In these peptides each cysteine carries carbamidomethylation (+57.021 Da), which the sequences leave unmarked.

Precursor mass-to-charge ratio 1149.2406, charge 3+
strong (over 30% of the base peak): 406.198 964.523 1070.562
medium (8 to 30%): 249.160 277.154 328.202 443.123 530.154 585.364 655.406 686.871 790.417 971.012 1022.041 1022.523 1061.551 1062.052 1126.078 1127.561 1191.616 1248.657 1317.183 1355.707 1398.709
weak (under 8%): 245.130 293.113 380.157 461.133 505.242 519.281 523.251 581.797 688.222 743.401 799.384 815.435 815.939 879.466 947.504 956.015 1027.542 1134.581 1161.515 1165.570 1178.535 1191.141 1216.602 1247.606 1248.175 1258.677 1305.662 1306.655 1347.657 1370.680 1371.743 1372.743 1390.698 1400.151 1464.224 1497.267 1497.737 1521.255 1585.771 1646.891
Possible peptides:
  IYELMGEDNLQPN(+0.98)GIQGSLPLSERPALGNYR: confident, 99%
Chemical formula: C150H237N41O50S
Theoretical neutral mass: 3444.6984 Da
Error: +0.5 ppm
Matched intensity: 67%
Backbone bonds with an ion: 18 of 30
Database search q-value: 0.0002
Protein match: Uncharacterized protein (DPMN_108715, A0A9D4K9F4)
Position in protein: 211-241
Protein's organism: Dreissena polymorpha
Residues the ladder does not order: I1-Y2, G6-E7, G14-I15, G17-S18, P20-L21, S22-R24, P25-G28, N29-R31
Peak identities: y18++ = 964.523, y20++ = 1070.562, b3+ = 406.198, b2+ = 277.154, a2+ = 249.160, y20-NH3++ = 1062.052, y12++ = 686.871, y26++ = 1398.709, y19++ = 1022.041, y20-H2O++ = 1061.551, y21-NH3++ = 1126.078, y7+ = 790.417, y12-NH3+ = 1355.707, y27++ = 1464.224, y16++ = 879.466, y11-NH3+ = 1258.677, int. YE = 293.113, y23++ = 1248.175, y15++ M+1 = 815.939, b10+ = 1178.535, y24++ = 1305.662, y12+ = 1372.743, y13++ = 743.401, y22++ = 1191.141, y15++ = 815.435, b10-NH3+ = 1161.515, y21++ = 1134.581, b28++ = 1497.737, y18-NH3++ = 956.015, y10++ = 581.797, b4+ = 519.281, int. LM = 245.130

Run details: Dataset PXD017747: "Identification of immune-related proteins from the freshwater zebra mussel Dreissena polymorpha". The sample was sourced from Dreissena polymorpha. The proteins underwent trypsin digestion. The instrument in this experiment was Q Exactive HF.